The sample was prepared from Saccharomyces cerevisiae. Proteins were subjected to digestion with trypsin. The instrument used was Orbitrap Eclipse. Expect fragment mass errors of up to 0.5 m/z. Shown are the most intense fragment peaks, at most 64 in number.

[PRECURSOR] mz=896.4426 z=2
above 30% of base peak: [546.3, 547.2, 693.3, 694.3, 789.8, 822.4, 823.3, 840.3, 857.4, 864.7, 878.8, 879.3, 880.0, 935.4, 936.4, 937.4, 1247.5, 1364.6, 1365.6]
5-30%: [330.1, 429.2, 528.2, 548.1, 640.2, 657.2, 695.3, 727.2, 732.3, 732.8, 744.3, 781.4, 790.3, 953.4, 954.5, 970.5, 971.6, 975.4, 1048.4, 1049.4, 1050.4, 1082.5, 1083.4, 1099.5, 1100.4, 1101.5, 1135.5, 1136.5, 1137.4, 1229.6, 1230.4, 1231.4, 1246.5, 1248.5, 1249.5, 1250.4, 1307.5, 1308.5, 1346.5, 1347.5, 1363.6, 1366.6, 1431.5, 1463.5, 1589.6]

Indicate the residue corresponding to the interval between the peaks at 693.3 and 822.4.
Between the peaks lies a gap of 129.1, matching glutamate (E), for which the residue mass is 129.0.

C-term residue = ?
Lysine [K].

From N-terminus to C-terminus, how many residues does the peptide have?
Peptide length = 18 residues.

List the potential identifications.
TLDVGGNSILEM(+15.99)PSGTGK
Estimated probability: 99%
Lower-ranked matches: none close

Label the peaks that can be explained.
- 330.1: b3
- 429.2: b4
- 528.2: y6-H2O
- 546.3: y6
- 640.2: b7-NH3
- 657.2: b7
- 693.3: y7
- 727.2: b8-NH3
- 732.3: y15 2+
- 744.3: b8
- 789.8: y16 2+
- 822.4: y8
- 857.4: b9
- 935.4: y9
- 953.4: b10-NH3
- 954.5: b10-NH3 iso1
- 970.5: b10
- 1048.4: y10
- 1082.5: b11-NH3
- 1083.4: b11-NH3 iso1
- 1099.5: b11
- 1135.5: y11
- 1229.6: b12-NH3
- 1230.4: b12-NH3 iso1
- 1246.5: b12
- 1346.5: y14-NH3
- 1347.5: y14-NH3 iso1
- 1363.6: y14

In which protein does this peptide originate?
General transcription and DNA repair factor IIH helicase subunit XPD/RAD3 (RAD3, P06839), residues 31 to 48.

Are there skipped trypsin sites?
None present.

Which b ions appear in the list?
b3, b4, b7, b8, b9, b10, b11 and b12.

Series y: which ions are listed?
y6, y7, y8, y9, y10, y11, y14, y15 and y16.